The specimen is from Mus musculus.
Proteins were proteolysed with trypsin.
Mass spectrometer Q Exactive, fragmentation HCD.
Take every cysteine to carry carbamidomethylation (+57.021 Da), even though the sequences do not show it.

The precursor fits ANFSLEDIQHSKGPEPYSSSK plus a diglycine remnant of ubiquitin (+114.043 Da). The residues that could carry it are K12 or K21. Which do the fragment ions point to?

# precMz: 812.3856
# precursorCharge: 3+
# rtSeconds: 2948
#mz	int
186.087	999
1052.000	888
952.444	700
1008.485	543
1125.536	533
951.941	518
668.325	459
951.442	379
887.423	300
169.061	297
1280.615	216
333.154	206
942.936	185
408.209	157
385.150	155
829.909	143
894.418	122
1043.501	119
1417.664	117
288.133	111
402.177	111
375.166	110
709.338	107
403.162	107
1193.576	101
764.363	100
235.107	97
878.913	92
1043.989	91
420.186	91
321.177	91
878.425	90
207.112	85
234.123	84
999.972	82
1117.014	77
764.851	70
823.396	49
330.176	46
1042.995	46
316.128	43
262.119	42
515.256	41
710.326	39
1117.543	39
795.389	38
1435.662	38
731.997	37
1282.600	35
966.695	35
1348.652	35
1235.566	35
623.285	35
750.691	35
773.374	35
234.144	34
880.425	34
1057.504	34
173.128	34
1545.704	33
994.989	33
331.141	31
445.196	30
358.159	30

The site is K12, and the peptide is written ANFSLEDIQHSK(gg)GPEPYSSSK. The site that agrees with y4 at 408.209, y6 at 668.325 and y9 at 951.442 is K12 and not K21.

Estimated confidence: confident, 99%
Interpreted peaks:
| m/z | ion |
|---|---|
| 234.14 | y2 |
| 321.18 | y3 |
| 408.21 | y4 |
| 668.33 | y6 |
| 894.42 | y8 |
| 951.44 | y9 |
| 1193.58 | y10 |
| 1280.62 | y11 |
| 1417.66 | y12 |
| 709.34 | y12++ |
| 829.91 | y14++ |
| 887.42 | y15++ |
| 951.94 | y16++ |
| 1008.49 | y17++ |
| 1052.00 | y18++ |
| 1125.54 | y19++ |
| 750.69 | y19+++ |
| 186.09 | b2 |
| 333.15 | b3 |
| 420.19 | b4 |
| 764.36 | y13-H2O++ |
| 764.85 | y13-NH3++ |
| 878.91 | y15-NH3++ |
| 942.94 | y16-H2O++ |
| 999.97 | y17-NH3++ |
| 1043.00 | y18-H2O++ |
| 1117.01 | y19-NH3++ |
| 169.06 | b2-NH3 |
| 316.13 | b3-NH3 |
| 402.18 | b4-H2O |
| 403.16 | b4-NH3 |
| 515.26 | b5-H2O |
| 207.11 | int(FS-CO) |
| 234.12 | int(NF-CO) |
| 235.11 | int(FS) |
| 262.12 | int(NF) |
| 330.18 | int(SK(gg)) |
| 358.16 | int(LED) |
| 952.44 | y16++ iso1 |